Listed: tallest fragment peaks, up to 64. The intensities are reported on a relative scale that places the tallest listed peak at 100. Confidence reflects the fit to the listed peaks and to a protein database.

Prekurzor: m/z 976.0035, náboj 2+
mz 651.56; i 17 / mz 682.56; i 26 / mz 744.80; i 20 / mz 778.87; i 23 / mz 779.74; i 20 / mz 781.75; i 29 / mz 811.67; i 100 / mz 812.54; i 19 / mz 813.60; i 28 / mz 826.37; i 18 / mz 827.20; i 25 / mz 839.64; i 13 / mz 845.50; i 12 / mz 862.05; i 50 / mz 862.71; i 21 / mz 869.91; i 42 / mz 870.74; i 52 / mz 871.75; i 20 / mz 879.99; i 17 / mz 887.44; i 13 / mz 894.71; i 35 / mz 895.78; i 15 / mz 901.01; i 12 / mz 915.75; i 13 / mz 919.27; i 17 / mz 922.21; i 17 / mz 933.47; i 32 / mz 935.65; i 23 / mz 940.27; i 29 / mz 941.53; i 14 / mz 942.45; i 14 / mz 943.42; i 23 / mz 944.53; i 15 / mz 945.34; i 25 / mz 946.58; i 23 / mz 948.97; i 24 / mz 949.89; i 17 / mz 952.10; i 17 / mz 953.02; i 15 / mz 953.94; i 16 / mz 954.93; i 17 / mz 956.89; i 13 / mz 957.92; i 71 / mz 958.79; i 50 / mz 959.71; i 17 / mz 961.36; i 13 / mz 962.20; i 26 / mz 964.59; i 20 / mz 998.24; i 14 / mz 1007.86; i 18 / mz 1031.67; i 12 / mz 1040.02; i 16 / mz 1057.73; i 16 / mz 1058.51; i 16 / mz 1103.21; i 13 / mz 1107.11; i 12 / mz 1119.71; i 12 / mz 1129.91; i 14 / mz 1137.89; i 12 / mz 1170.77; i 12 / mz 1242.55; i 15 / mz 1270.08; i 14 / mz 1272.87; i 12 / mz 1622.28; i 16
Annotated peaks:
- y6, 682.56
- y7, 781.75
- y15²⁺, 811.67
- b8, 845.50
- y16²⁺, 862.05
- y8, 894.71
- y8+i, 895.78
- y9, 1007.86
- b10, 1057.73
- b11, 1170.77
Putative IDs:
#1 EVTPSSDEVIIVTSSLM[Oxidation]K, fairly confident
Modified residues: oxidation on M17 | Theoretical neutral mass: 1949.9867 Da | Precursor mass error: +2.9 ppm | Matched intensity: 22%

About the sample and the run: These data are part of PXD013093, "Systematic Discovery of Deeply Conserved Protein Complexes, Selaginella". Species sampled: Selaginella moellendorffii. Experimental condition: run type: fraction series; material: green tissue; extract: native protein extract, size exclusion chromatography; fraction: SEC fraction 04. Protease: trypsin. Measured on Orbitrap Fusion Lumos. Fragment m/z values are accurate only to about 0.5.